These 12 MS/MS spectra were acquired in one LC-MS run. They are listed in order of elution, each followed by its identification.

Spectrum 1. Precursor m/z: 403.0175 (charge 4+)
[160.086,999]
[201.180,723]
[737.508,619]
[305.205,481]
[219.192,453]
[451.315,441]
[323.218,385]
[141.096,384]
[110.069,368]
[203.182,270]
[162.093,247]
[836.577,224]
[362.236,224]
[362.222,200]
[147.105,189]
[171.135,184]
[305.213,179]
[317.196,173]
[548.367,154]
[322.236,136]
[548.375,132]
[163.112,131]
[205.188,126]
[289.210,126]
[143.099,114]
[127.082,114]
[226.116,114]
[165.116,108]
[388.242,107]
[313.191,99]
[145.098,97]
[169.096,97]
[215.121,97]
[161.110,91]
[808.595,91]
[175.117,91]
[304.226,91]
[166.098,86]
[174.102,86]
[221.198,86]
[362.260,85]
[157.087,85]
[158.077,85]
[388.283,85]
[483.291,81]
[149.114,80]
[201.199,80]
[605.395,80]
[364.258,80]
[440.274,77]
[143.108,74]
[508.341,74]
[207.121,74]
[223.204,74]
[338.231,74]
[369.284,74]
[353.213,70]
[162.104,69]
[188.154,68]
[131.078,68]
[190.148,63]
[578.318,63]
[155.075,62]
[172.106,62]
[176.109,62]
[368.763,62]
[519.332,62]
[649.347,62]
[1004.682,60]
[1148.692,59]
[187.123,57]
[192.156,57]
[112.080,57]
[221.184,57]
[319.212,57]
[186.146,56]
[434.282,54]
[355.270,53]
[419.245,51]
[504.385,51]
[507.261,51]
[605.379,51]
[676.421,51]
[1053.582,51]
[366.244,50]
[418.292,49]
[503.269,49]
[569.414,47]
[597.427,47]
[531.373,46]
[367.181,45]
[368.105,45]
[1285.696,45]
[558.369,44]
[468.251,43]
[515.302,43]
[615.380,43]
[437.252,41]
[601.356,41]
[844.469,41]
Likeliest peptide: (itraq8)-K(itraq8)VPAGPK(itraq8) [good, 90%]
Taxon: Mus musculus
Identified fragments: 451.315 -> y1 | 548.375 -> y2 | 605.395 -> y3 | 676.421 -> y4 | 737.508 -> b1 | 836.577 -> b2 | 1004.682 -> b4 | 434.282 -> y1-NH3 | 808.595 -> a2 | 305.213 -> whole tag

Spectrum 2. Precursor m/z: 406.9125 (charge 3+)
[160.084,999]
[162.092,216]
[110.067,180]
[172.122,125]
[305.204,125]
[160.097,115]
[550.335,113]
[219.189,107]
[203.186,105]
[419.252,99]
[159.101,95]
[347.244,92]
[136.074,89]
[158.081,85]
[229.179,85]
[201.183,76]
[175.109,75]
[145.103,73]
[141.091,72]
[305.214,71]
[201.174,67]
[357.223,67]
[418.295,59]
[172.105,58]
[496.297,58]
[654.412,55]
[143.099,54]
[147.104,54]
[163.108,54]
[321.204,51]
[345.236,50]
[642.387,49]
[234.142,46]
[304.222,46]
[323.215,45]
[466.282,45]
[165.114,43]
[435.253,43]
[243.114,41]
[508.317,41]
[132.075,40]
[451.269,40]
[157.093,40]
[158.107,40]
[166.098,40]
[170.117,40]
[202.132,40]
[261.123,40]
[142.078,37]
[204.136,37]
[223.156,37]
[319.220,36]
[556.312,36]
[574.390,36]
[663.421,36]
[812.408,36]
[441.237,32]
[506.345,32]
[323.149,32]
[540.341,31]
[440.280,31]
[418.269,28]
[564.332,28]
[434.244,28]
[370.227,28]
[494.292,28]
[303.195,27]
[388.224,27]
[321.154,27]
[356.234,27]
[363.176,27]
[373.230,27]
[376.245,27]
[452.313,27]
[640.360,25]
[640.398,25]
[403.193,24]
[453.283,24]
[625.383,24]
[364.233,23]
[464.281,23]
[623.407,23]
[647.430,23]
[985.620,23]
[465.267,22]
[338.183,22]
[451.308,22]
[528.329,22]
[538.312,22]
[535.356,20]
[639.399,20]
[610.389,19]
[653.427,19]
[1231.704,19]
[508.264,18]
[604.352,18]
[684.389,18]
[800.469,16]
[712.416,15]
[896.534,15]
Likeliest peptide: (itraq8)-NHLVLYR [good, 90%]
Identified fragments: 338.183 -> y2 | 451.269 -> y3 | 550.335 -> y4 | 663.421 -> y5 | 800.469 -> y6 | 419.252 -> b1 | 556.312 -> b2 | 321.154 -> y2-NH3 | 434.244 -> y3-NH3 | 538.312 -> b2-H2O | 528.329 -> a2 | 136.074 -> immonium Y | 305.214 -> whole tag

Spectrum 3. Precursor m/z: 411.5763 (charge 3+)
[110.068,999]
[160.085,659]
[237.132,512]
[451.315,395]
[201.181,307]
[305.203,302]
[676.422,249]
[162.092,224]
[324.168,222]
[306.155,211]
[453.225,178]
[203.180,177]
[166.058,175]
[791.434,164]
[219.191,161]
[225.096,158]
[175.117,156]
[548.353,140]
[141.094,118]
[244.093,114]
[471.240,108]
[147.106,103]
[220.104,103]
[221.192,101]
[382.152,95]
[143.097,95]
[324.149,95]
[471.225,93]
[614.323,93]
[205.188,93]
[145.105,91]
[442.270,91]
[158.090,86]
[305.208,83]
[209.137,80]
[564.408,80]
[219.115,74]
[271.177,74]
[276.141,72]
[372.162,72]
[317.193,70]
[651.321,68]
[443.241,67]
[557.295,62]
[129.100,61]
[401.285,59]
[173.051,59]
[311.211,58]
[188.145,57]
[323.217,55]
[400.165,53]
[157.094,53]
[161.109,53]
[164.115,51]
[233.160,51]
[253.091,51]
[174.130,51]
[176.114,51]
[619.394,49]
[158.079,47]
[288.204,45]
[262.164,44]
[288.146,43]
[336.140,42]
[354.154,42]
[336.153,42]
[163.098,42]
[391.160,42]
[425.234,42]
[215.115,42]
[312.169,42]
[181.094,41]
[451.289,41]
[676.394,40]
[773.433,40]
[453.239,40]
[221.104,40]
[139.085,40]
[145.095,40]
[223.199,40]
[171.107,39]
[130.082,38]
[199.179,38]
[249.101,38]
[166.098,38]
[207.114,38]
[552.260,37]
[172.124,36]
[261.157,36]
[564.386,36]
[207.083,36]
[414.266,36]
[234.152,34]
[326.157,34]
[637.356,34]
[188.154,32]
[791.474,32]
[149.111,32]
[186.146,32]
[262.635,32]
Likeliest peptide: (itraq8)-HDGAFLIR [good, 90%]
Taxon: Mus musculus
Identified fragments: 175.117 -> y1 | 288.204 -> y2 | 401.285 -> y3 | 548.353 -> y4 | 619.394 -> y5 | 676.422 -> y6 | 791.434 -> y7 | 442.270 -> b1 | 557.295 -> b2 | 614.323 -> b3 | 158.090 -> y1-NH3 | 271.177 -> y2-NH3 | 773.433 -> y7-H2O | 244.093 -> int(DGA) | 391.160 -> int(DGAF) | 110.068 -> immonium H

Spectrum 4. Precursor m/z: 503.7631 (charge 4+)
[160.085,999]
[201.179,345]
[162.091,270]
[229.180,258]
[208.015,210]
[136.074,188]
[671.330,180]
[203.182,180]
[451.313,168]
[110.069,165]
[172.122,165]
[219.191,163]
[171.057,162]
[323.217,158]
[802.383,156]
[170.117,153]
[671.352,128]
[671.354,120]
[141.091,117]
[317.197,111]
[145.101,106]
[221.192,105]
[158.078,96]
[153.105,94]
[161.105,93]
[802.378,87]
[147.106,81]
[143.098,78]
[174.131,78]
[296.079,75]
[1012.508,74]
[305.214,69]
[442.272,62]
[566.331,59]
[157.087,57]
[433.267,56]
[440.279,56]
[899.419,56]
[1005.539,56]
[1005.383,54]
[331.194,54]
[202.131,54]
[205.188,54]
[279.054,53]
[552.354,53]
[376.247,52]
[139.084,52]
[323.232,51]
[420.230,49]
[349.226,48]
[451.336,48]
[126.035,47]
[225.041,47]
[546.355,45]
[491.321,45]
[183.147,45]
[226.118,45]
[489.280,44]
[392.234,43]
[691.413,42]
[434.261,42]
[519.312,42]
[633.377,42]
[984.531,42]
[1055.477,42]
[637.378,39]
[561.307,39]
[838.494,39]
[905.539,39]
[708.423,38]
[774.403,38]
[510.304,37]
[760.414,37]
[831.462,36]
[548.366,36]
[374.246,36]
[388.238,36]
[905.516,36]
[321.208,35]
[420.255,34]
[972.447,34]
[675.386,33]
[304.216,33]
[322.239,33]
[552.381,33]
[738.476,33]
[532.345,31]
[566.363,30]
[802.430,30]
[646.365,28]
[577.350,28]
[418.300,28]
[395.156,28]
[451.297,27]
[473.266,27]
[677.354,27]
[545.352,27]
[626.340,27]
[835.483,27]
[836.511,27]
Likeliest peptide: (itraq8)-HNDMPIYEAADK(itraq8) [good, 90%]
Taxon: Mus musculus
Identified fragments: 451.313 -> y1 | 637.378 -> y3 | 708.423 -> y4 | 671.354 -> y9++ | 442.272 -> b1 | 671.352 -> b3 | 802.383 -> b4 | 899.419 -> b5 | 1012.508 -> b6 | 110.069 -> immonium H | 136.074 -> immonium Y | 305.214 -> whole tag

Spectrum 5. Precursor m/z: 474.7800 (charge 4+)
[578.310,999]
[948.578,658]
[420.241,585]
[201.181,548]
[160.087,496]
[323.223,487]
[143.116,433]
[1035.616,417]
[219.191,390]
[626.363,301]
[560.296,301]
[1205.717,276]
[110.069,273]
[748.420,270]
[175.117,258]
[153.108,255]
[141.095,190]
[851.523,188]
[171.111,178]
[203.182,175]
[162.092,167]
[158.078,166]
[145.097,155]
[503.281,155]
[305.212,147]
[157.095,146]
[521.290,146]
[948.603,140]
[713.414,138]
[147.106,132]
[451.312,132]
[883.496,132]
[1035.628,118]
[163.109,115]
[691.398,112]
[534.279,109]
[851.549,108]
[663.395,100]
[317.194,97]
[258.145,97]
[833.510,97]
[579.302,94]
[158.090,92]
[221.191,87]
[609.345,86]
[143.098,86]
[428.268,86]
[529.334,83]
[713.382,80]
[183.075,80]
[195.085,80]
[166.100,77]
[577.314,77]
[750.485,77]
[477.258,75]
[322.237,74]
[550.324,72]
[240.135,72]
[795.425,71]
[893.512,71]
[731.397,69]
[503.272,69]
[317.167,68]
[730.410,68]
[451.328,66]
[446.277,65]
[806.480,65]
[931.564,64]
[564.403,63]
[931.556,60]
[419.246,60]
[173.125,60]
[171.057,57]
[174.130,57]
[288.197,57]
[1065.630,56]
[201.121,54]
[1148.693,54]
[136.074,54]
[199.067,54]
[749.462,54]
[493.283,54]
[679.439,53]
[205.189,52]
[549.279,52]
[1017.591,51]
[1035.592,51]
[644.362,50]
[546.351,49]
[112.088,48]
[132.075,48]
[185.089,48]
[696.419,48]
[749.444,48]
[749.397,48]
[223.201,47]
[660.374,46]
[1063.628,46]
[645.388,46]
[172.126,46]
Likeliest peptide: (itraq8)-ESRALDK(itraq8)ELAR [good, 90%]
Identified fragments: 175.117 -> y1 | 1035.616 -> y6 | 1148.693 -> y7 | 521.290 -> b2 | 748.420 -> b4 | 158.090 -> y1-NH3 | 1017.591 -> y6-H2O | 503.281 -> b2-H2O | 660.374 -> b3-NH3 | 730.410 -> b4-H2O | 731.397 -> b4-NH3 | 696.419 -> b7-NH3++ | 493.283 -> a2 | 112.088 -> immonium R-NH3 | 305.212 -> whole tag

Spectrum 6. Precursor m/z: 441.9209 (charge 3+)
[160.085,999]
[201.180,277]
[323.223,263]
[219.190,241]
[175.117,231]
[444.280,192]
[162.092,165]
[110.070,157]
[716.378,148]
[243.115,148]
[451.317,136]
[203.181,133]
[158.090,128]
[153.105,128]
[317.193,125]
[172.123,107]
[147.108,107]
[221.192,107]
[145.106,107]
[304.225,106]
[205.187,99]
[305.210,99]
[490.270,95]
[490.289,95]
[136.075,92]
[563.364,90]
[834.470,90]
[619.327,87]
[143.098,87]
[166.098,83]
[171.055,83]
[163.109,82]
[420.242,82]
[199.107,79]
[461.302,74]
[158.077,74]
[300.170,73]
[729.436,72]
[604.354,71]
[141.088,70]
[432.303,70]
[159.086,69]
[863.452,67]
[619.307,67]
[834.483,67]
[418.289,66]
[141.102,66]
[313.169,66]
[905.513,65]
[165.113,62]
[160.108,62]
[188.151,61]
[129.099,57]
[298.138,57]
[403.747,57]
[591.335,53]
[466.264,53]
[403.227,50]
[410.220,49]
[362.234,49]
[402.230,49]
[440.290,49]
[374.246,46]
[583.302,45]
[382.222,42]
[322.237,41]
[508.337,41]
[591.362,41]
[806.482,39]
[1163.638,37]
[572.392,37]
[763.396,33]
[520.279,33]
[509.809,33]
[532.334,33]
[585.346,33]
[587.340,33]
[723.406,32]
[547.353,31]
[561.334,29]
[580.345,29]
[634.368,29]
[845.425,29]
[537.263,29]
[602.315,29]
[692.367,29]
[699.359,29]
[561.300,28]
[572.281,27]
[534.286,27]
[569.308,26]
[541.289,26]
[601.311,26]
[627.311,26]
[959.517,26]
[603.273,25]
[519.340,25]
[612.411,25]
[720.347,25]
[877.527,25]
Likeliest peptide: (itraq8)-RFPEALMR [good, 90%]
Taxon: Mus musculus
Identified fragments: 175.117 -> y1 | 490.289 -> y4 | 619.327 -> y5 | 716.378 -> y6 | 863.452 -> y7 | 834.483 -> b4 | 905.513 -> b5 | 509.809 -> b6++ | 158.090 -> y1-NH3 | 601.311 -> y5-H2O | 699.359 -> y6-NH3 | 845.425 -> y7-H2O | 591.362 -> b2-NH3 | 877.527 -> a5

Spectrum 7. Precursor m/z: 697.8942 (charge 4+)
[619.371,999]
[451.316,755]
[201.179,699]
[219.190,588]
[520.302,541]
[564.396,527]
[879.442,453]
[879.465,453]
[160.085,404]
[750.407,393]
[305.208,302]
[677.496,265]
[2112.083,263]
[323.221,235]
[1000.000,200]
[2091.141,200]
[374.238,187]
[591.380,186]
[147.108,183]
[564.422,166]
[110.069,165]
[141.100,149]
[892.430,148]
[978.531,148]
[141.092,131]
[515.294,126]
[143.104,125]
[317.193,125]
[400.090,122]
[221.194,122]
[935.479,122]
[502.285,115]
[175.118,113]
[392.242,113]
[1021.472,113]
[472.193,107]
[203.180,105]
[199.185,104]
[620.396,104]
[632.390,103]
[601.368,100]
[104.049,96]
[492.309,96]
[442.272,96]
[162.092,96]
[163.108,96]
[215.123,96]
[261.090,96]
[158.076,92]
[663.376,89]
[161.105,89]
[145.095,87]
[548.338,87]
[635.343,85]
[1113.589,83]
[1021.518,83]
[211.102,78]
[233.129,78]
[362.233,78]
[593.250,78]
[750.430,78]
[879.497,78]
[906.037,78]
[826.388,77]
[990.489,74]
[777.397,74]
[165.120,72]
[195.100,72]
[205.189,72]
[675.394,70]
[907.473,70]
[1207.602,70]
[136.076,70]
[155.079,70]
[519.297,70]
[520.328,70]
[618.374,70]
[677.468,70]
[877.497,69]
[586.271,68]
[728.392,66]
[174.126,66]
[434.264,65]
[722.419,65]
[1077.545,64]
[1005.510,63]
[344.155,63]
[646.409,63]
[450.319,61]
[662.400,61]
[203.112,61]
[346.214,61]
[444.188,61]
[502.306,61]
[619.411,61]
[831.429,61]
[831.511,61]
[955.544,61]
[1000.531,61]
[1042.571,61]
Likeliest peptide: (itraq8)-SQVMEVGGDK(itraq8)DDEIILK(itraq8) [firm, 99%]
Taxon: Mus musculus
Identified fragments: 451.316 -> y1 | 564.396 -> y2 | 677.496 -> y3 | 877.497 -> y10++ | 906.037 -> y11++ | 955.544 -> y12++ | 392.242 -> b1 | 520.302 -> b2 | 619.371 -> b3 | 750.407 -> b4 | 879.465 -> b5 | 978.531 -> b6 | 1207.602 -> b9 | 935.479 -> b12++ | 1000.000 -> b13++ | 2112.083 -> b14 | 502.285 -> b2-H2O | 601.368 -> b3-H2O | 492.309 -> a2 | 591.380 -> a3 | 722.419 -> a4

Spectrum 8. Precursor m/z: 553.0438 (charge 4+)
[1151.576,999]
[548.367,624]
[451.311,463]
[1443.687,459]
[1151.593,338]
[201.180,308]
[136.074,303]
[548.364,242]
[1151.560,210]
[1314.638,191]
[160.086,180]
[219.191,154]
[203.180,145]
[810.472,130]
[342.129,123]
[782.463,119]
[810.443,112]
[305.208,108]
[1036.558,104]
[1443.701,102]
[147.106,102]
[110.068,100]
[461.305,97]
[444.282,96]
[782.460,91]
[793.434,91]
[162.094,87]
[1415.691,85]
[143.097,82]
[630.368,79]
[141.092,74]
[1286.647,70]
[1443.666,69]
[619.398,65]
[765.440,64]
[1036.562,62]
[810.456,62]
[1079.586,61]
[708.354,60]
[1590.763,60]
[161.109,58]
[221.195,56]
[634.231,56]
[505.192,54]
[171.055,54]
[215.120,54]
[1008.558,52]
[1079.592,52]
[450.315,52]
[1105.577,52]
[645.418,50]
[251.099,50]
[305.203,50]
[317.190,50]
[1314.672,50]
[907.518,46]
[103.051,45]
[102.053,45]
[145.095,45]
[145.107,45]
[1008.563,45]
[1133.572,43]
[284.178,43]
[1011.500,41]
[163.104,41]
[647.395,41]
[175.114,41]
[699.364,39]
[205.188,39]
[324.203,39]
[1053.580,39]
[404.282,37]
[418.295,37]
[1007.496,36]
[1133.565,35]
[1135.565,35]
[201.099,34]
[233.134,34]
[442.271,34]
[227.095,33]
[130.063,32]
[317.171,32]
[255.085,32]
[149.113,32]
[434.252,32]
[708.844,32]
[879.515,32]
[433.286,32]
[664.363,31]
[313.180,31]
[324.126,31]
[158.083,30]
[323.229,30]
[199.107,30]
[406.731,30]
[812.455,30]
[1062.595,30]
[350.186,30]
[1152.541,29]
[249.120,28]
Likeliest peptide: (itraq8)-RWYPEDYEFAPK(itraq8) [firm, 99%]
Taxon: Mus musculus
Identified fragments: 451.311 -> y1 | 548.367 -> y2 | 619.398 -> y3 | 461.305 -> b1 | 647.395 -> b2 | 324.203 -> b2++ | 810.456 -> b3 | 907.518 -> b4 | 1036.558 -> b5 | 1151.576 -> b6 | 1314.638 -> b7 | 1443.687 -> b8 | 1590.763 -> b9 | 630.368 -> b2-NH3 | 793.434 -> b3-NH3 | 1133.565 -> b6-H2O | 782.463 -> a3 | 879.515 -> a4 | 1008.558 -> a5 | 1286.647 -> a7 | 1415.691 -> a8 | 342.129 -> int(PED) | 505.192 -> int(YPED) | 634.231 -> int(PEDYE) | 136.074 -> immonium Y

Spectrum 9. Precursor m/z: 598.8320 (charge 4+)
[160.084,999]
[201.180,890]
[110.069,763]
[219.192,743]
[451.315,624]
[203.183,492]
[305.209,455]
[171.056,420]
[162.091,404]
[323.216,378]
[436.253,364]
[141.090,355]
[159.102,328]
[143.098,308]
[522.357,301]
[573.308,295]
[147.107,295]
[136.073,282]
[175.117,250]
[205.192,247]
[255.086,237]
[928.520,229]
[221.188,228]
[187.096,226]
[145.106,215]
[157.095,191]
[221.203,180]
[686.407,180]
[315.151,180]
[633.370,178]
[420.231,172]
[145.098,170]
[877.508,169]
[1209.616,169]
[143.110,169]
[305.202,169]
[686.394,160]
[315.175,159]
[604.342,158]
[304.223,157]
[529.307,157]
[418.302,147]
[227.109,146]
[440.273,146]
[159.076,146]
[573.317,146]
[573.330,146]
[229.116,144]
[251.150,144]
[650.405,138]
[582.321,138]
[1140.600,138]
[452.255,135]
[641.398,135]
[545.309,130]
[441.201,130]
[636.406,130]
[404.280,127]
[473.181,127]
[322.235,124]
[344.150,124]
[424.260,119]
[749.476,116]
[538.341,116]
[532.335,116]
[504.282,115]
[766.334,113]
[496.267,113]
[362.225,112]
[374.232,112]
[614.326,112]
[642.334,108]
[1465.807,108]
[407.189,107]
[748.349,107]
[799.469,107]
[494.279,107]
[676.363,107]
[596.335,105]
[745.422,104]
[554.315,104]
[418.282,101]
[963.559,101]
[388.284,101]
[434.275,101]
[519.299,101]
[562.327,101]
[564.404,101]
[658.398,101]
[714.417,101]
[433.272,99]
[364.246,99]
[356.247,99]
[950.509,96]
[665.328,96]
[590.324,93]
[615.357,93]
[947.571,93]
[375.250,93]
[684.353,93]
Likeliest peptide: (itraq8)-MHILEETSAEPSLQAK(itraq8) [firm, 99%]
Taxon: Mus musculus
Identified fragments: 451.315 -> y1 | 522.357 -> y2 | 650.405 -> y3 | 947.571 -> y6 | 436.253 -> b1 | 573.308 -> b2 | 686.394 -> b3 | 799.469 -> b4 | 928.520 -> b5 | 1140.600 -> b7-H2O | 614.326 -> b8-H2O++ | 545.309 -> a2 | 658.398 -> a3 | 110.069 -> immonium H | 305.209 -> whole tag

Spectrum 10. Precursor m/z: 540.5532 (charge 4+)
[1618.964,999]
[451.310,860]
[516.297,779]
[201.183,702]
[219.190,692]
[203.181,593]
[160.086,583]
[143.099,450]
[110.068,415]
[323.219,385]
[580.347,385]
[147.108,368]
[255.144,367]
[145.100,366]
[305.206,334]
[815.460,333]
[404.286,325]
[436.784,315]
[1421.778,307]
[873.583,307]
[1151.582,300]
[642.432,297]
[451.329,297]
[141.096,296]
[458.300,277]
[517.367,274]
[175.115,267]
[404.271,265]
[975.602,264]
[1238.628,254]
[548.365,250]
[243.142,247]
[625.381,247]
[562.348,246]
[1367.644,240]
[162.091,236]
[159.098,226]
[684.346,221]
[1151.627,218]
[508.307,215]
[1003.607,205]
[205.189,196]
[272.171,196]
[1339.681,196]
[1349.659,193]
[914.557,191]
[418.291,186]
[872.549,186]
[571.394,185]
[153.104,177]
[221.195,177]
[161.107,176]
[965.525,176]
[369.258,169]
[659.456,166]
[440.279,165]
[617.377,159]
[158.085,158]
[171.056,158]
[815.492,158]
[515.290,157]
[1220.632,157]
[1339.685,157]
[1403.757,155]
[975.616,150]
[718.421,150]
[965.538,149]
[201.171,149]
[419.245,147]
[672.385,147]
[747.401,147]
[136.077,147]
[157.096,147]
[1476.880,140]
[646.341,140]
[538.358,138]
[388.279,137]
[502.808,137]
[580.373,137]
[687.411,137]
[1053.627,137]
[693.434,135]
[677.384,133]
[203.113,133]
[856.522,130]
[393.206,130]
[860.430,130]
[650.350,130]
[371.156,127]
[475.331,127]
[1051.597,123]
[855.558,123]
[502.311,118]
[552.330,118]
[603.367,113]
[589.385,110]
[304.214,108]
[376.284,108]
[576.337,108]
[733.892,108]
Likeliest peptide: (itraq8)-LRDFEADSEVIEK(itraq8) [good, 90%]
Taxon: Mus musculus
Identified fragments: 451.310 -> y1 | 580.347 -> y2 | 693.434 -> y3 | 418.291 -> b1 | 965.538 -> b5 | 1151.582 -> b7 | 1238.628 -> b8 | 1367.644 -> b9 | 684.346 -> b9++ | 562.348 -> y2-H2O | 672.385 -> b3-NH3 | 1220.632 -> b8-H2O | 1349.659 -> b9-H2O

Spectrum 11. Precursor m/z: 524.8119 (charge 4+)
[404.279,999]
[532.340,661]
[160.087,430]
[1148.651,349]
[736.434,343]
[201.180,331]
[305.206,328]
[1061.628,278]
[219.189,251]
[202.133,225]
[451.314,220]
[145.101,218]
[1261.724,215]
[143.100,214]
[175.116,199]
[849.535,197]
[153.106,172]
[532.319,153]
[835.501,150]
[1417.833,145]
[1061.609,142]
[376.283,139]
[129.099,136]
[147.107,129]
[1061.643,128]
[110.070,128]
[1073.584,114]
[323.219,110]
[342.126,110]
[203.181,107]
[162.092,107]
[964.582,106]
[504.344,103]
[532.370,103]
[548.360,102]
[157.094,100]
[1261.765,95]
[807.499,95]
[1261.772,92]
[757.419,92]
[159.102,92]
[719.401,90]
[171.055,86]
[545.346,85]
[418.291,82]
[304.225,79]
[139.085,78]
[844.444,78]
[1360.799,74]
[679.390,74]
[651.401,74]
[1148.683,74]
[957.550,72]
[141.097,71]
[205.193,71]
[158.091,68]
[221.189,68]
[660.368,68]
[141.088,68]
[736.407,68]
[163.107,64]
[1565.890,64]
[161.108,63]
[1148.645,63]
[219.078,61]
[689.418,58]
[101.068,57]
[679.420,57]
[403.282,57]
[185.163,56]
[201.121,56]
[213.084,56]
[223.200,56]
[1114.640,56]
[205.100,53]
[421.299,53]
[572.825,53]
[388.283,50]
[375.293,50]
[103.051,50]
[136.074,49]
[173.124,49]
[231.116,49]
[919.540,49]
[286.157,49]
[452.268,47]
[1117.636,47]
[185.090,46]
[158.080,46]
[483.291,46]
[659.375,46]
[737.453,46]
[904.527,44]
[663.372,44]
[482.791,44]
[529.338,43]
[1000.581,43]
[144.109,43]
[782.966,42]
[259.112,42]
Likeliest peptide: (itraq8)-VQFGVLSPDELK(itraq8)R [firm, 99%]
Taxon: Mus musculus
Identified fragments: 175.116 -> y1 | 849.535 -> y4 | 964.582 -> y5 | 482.791 -> y5++ | 1061.628 -> y6 | 1148.651 -> y7 | 1261.724 -> y8 | 1360.799 -> y9 | 1417.833 -> y10 | 782.966 -> y11++ | 404.279 -> b1 | 532.340 -> b2 | 679.420 -> b3 | 736.434 -> b4 | 835.501 -> b5 | 158.091 -> y1-NH3 | 719.401 -> b4-NH3 | 1114.640 -> b8-H2O | 376.283 -> a1 | 504.344 -> a2 | 651.401 -> a3 | 807.499 -> a5 | 483.291 -> y5++ 13C

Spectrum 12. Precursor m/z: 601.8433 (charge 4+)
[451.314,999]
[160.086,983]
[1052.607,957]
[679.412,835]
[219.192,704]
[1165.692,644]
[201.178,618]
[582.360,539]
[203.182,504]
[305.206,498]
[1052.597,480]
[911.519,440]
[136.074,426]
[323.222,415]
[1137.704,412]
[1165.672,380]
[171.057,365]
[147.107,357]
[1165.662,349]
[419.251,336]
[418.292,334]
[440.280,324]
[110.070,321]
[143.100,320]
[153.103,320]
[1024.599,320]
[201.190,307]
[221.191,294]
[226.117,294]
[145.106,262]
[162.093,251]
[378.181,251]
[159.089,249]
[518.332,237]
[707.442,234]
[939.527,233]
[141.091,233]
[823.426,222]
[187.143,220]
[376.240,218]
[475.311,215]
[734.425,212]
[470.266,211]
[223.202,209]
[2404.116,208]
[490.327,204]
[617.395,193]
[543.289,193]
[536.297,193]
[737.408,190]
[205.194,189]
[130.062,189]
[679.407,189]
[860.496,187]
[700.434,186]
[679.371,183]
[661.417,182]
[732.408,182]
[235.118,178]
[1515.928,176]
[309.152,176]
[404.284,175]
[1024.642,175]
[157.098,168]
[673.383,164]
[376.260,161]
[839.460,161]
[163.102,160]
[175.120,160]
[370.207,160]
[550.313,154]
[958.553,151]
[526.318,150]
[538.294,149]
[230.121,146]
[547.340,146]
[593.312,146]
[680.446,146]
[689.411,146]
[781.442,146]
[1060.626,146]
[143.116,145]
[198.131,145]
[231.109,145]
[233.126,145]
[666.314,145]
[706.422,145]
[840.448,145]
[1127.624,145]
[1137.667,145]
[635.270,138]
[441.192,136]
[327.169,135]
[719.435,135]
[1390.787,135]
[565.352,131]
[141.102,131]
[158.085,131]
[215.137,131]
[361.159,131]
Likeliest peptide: (itraq8)-YRDTVLLPQTSFPMK(itraq8) [firm, 99%]
Taxon: Mus musculus
Identified fragments: 451.314 -> y1 | 582.360 -> y2 | 679.412 -> y3 | 370.207 -> b3++ | 840.448 -> b4 | 939.527 -> b5 | 470.266 -> b5++ | 1052.607 -> b6 | 1165.692 -> b7 | 1390.787 -> b9 | 823.426 -> b4-NH3 | 781.442 -> b11-NH3++ | 440.280 -> a1 | 1137.704 -> a7 | 327.169 -> int(PQT) | 136.074 -> immonium Y

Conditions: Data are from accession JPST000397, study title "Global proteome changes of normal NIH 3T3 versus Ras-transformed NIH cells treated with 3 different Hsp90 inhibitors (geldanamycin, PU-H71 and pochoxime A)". Sampled organism(s): Mus musculus. Recorded for this sample: material: cultured fibroblast cells; time: 24 h treatment; medium: DMEM with 10% fetal bovine serum; mixed in run: normal NIH-3T3 and Ras-transformed NIH-3T3 cells treated with vehicle (DMSO), geldanamycin, PU-H71 or pochoxime A. Proteolysis: trypsin. Acquisition instrument: TripleTOF 5600.